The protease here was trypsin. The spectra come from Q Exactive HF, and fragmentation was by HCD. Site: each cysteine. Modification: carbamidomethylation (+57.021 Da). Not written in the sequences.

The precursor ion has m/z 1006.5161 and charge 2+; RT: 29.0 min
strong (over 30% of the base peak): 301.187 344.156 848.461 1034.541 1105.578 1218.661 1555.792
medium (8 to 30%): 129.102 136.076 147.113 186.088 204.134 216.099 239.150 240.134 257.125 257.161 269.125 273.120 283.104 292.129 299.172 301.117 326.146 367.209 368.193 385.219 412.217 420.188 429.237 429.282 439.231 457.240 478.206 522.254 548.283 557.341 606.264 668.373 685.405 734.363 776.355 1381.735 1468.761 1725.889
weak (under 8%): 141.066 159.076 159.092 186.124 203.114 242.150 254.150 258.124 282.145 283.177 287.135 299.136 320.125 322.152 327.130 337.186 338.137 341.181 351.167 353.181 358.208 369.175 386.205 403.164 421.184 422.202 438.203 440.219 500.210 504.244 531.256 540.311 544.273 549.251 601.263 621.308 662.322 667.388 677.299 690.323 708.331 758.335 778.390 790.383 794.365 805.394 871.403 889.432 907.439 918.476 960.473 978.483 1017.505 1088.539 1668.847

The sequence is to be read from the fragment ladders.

The precursor is at m/z 1006.5161, its charge is 2+, and its neutral mass is 2011.018 Da.

The y ions, taken from the C-terminus, build up from water plus a proton (19.018):
y1 147.113: +128.095 = K
y2 204.134: +57.021 = G
y3 301.187: +97.053 = P
y4 429.282: +128.095 = K
y5 557.341: +128.059 = Q
y6 685.405: +128.064 = Q
y7 848.461: +163.056 = Y
y8 1034.541: +186.080 = W
y9 1105.578: +71.037 = A
y10 1218.661: +113.083 = L/I
y11 1381.735: +163.074 = Y
y12 1468.761: +87.026 = S
y13 1555.792: +87.031 = S
y15 1725.889: +170.097 = possibly A + V, or G + L/I
Taking the last y ion from MH+ leaves 286.14 = an open gap

In the b series, reading runs from the N-terminus and begins at a proton (1.007):
b2 159.076: +158.069 = possibly A + S, or G + T
b3 287.135: +128.059 = Q
b4 344.156: +57.021 = G
b5 457.240: +113.084 = L/I
b6 544.273: +87.033 = S
b8 794.365: +250.092 = possibly S + Y
b10 978.483: +184.118 = possibly A + L/I

Partial sequence: [158.069]QGLSSYLAWYQQKPGK. L is written for L/I.

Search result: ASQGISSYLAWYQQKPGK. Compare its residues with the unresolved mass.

158.069 = AS (calculated 158.069)
The whole peptide comes to 2011.016 Da, against 2011.018 measured.

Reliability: 99%
Identified fragments:
301.187 y_3
344.156 b_4
1555.792 y_13
1105.578 y_9
1034.541 y_8
848.461 y_7
1218.661 y_10
129.102 y_1-H2O
429.282 y_4
1468.761 y_12
257.161 int(QK)
420.188 int(YQQ)
204.134 y_2
1381.735 y_11
557.341 y_5
292.129 int(YQ)
385.219 int(QQK)
685.405 y_6
186.088 int(QG)
668.373 y_6-NH3
216.099 int(SQ)
326.146 b_4-H2O
257.125 int(QQ)
273.120 int(SQG)
147.113 y_1
299.172 int(QGI)
548.283 int(YQQK)
457.240 b_5
439.231 b_5-H2O
606.264 int(WYQQ)
776.355 b_8-H2O
269.125 b_3-H2O
1725.889 y_15
478.206 int(WYQ)
136.076 Y immonium
421.184 int(AWY)
283.177 y_3-H2O
159.076 b_2
540.311 y_5-NH3
258.124 int(AW)
978.483 b_10
386.205 int(SQGI)
960.473 b_10-H2O
918.476 y_16-H2O^2+
186.124 y_2-H2O
159.092 W immonium
794.365 b_8
287.135 b_3
320.125 int(SSY-H2O)
338.137 int(SSY)
141.066 b_2-H2O
327.130 b_4-NH3
544.273 b_6